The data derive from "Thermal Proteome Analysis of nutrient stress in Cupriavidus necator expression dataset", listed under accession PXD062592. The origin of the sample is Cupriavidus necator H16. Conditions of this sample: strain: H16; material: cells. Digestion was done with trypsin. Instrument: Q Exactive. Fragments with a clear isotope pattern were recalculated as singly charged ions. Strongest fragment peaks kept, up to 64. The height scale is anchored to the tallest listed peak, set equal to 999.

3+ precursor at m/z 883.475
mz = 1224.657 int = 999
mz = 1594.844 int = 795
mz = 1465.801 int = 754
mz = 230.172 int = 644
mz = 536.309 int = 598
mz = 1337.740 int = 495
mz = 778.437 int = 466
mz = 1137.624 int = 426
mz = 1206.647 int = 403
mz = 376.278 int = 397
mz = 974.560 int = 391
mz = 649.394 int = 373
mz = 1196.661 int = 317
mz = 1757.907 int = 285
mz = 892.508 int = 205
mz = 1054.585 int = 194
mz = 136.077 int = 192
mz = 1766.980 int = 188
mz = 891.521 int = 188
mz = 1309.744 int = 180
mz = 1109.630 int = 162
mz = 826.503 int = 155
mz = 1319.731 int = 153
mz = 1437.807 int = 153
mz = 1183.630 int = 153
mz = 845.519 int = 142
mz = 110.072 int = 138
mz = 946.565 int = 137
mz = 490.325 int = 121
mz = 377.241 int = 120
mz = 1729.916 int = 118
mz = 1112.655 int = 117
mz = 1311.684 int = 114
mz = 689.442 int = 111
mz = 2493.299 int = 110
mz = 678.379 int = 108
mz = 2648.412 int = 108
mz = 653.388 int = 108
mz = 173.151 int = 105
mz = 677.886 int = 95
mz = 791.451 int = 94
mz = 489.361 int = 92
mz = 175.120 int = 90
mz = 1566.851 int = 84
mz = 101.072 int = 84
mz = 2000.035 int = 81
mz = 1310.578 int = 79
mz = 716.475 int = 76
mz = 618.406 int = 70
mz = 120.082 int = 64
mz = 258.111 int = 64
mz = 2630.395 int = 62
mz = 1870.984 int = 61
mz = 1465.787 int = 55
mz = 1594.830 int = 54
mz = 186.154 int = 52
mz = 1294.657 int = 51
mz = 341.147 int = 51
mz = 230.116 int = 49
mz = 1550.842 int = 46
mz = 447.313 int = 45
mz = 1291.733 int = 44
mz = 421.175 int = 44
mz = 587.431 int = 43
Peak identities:
1224.657 b6
230.172 tag ion
536.309 y2
1337.740 b7
778.437 y4
1137.624 b5
1206.647 b6-H2O
376.278 y1
974.560 b4
649.394 y3
1196.661 a6
1757.907 b10
1054.585 y6
136.077 Imm-Y
891.521 y5
1309.744 a7
1109.630 a5
1319.731 b7-H2O
1437.807 a8
1183.630 y7
845.519 b3
946.565 a4
1729.916 a10
1311.684 y8
2648.412 prec
1566.851 a9
101.072 Imm-Q
2000.035 b12
716.475 b2
258.111 int. QE
1870.984 b11
1465.787 b8
1594.830 b9
1294.657 y8-NH3
230.116 int. QE-CO
421.175 int. QEY
587.431 b1
Proposed peptides:
- [TMT6plex]-K[TMT6plex]EEEYSIQEYLEIC[Carbamidomethyl]K[TMT6plex] 99%
Modifications: a TMT 6/10/11-plex tag on the N-terminus, a TMT 6/10/11-plex tag on K1, carbamidomethylation on C14 and a TMT 6/10/11-plex tag on K15 | Chemical formula: C110[13C]12H193N22[15N]3O37S | Intensity explained: 68% | Bond coverage: 14 of 14 | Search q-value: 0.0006 | Species: Cupriavidus necator | Stretches of unproven order: none